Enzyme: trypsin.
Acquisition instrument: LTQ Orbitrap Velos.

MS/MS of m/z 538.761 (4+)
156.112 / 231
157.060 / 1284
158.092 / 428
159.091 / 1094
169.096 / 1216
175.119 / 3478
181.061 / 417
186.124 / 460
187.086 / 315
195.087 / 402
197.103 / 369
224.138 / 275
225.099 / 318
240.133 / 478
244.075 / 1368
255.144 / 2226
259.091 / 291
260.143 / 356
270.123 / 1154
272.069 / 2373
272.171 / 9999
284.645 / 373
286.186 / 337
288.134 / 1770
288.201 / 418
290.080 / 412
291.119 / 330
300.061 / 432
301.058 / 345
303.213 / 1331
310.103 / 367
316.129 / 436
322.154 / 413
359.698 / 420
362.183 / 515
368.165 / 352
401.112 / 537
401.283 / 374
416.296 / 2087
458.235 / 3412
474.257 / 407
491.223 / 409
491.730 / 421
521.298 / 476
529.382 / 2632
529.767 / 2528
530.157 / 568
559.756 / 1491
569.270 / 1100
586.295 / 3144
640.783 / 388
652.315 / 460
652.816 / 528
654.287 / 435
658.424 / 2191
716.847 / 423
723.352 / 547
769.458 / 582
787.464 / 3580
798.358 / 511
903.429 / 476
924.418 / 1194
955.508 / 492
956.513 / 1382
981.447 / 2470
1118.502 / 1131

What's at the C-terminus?
That is arginine (R).

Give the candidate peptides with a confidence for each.
IKEWYEK(+57.02)HGNSHQGEPR (85%)

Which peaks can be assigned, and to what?
mz,ion
158.092,y1-NH3
159.091,W immonium
175.119,y1
195.087,int. HG
197.103,int. SH-CO
225.099,int. SH
255.144,y2-NH3
272.171,y2
284.645,y5-H2O++
288.134,int. EW-CO
316.129,int. EW
362.183,y6++
458.235,y4
491.223,y9++
559.756,y10++
569.270,y5-NH3
586.295,y5
652.315,y11++
652.816,y11++ iso1
723.352,y6
798.358,y13++
924.418,y8
981.447,y9
1118.502,y10

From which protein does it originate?
Keratin, type I cytoskeletal 10 (KRT10, P13645), residues 178 to 194.

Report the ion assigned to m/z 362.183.
m/z 362.183, ion y6++, the last 6 residues (HQGEPR), charge 2+.

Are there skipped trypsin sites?
1, on the C-terminal side of K2.